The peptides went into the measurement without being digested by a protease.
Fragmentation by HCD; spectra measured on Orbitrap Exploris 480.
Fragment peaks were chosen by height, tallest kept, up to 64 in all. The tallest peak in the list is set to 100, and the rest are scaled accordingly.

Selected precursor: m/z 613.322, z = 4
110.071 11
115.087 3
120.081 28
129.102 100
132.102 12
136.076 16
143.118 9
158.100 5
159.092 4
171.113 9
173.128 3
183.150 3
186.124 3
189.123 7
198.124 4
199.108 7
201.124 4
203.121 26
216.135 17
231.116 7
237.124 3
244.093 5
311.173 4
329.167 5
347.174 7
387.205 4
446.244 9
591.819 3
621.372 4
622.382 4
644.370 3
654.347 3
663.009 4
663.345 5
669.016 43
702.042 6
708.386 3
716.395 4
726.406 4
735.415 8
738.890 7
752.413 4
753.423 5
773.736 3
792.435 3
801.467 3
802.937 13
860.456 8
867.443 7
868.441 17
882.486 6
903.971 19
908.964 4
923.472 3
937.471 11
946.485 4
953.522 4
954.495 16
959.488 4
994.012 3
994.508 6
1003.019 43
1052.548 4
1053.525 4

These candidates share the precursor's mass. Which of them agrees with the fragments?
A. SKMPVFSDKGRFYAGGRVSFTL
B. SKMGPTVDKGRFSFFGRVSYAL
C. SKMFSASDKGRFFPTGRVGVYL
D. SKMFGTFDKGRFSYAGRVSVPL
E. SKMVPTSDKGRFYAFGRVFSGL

Best fit: E
The counts of b and y ions that match are 7 for A, 6 for B, 6 for C, 6 for D and 18 for E.

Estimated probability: 99%
Fragment matches: 669.016 y_18^3+, 1003.019 y_18^2+, 120.081 imm. F, 203.121 int. MV-28, 903.971 y_16^2+, 216.135 b_2, 954.495 y_17^2+, 136.076 imm. Y, 802.937 y_14^2+, 132.102 y_1, 446.244 b_4, 171.113 y_2-18, 860.456 y_15^2+, 735.415 y_7, 189.123 y_2, 347.174 b_3, 738.890 y_13^2+, 231.116 int. MV, 199.108 b_2-17, 994.508 y_18-17^2+, 702.042 y_19^3+, 882.486 y_8, 329.167 b_3-18, 198.124 b_2-18, 1052.548 y_19^2+, 953.522 y_9, 773.736 b_21^3+, 186.124 int. KG, 994.012 y_18-18^2+